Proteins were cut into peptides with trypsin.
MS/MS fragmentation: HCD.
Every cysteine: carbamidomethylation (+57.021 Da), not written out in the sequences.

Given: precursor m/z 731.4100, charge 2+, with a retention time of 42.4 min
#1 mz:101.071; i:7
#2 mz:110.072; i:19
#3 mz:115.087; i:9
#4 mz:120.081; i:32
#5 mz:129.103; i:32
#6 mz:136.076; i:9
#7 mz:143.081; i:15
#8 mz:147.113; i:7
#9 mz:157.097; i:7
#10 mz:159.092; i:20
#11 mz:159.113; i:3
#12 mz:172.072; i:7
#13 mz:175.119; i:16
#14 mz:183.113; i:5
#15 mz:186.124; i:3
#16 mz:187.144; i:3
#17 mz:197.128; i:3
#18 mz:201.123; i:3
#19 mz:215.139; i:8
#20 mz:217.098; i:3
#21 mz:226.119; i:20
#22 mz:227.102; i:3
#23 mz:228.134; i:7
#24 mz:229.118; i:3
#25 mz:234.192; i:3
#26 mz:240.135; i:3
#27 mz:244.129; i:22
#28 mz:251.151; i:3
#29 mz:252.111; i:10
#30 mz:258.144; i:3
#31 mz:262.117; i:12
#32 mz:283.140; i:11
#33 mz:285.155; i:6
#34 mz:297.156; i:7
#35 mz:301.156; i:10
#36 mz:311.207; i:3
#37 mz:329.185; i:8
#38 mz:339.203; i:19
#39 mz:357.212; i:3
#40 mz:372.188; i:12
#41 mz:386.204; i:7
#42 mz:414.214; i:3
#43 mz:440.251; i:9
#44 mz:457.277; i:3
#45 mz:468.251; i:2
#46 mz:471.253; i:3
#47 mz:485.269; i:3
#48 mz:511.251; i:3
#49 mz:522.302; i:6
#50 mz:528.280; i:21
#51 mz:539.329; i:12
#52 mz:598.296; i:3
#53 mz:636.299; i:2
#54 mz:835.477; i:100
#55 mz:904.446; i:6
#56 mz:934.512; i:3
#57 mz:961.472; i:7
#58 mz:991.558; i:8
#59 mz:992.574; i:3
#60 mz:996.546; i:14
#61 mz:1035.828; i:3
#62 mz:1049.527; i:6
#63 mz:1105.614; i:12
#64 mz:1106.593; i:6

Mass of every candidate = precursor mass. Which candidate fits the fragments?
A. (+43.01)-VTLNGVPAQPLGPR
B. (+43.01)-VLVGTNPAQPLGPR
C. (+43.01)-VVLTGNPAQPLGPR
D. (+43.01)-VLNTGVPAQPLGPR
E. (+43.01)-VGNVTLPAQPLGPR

A

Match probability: 99%
Peak assignments:
  175.119 y(1)
  539.329 y(5)
  835.477 y(8)
  991.558 y(10)
  1105.614 y(11)
  143.081 b(1)
  244.129 b(2)
  357.212 b(3)
  471.253 b(4)
  528.280 b(5)
  522.302 y(5)-17
  226.119 b(2)-18
  339.203 b(3)-18
  511.251 b(5)-17
  115.087 a(1)
  129.103 internal-GV-28
  157.097 internal-GV
  172.072 internal-NG
  187.144 internal-TL-28
  197.128 internal-VP
  215.139 internal-TL
  228.134 internal-LN
  285.155 internal-LNG
  297.156 internal-PAQ
  386.204 internal-TLNG
  101.071 immonium Q